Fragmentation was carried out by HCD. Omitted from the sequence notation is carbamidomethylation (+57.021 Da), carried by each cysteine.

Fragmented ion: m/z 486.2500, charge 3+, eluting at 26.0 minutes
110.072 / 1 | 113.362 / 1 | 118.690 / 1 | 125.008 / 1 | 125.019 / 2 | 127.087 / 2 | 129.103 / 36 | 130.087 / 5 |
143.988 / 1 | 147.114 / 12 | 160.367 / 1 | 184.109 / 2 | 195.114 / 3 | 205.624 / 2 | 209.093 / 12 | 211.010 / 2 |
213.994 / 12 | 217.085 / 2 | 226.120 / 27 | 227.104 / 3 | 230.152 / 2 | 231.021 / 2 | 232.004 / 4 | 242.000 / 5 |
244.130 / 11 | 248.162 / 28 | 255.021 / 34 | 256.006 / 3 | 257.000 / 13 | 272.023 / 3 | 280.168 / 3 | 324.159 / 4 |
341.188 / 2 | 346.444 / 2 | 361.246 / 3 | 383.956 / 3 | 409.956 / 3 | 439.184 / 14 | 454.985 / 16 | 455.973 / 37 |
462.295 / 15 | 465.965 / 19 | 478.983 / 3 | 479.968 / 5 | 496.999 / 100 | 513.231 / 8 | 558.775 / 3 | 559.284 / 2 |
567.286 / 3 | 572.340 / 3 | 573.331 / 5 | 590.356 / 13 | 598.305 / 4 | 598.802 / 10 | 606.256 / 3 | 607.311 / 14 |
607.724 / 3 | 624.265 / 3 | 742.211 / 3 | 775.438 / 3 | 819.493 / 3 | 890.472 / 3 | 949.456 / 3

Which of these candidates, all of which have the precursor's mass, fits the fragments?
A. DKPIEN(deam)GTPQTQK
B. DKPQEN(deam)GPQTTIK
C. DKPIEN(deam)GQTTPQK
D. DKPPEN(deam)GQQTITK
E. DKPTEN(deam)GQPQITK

It's D: DKPPEN(deam)GQQTITK.

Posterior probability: 0.98
Assigned peaks: {"y(1)-H2O": 129.103, "y(1)-NH3": 130.087, "y(1)": 147.114, "b(2)-H2O": 226.120, "b(2)-NH3": 227.104, "y(2)-H2O": 230.152, "b(2)": 244.130, "y(2)": 248.162, "b(3)-NH3": 324.159, "b(3)": 341.188, "y(3)": 361.246, "internal PPEN(deam)": 439.184, "y(4)": 462.295, "y(10)++": 558.775, "b(5)": 567.286, "y(5)-H2O": 572.340, "y(5)-NH3": 573.331, "y(5)": 590.356, "y(11)-H2O++": 598.305, "y(11)-NH3++": 598.802, "y(11)++": 607.311, "internal PPEN(deam)GQ": 624.265, "y(7)": 775.438, "y(8)": 890.472}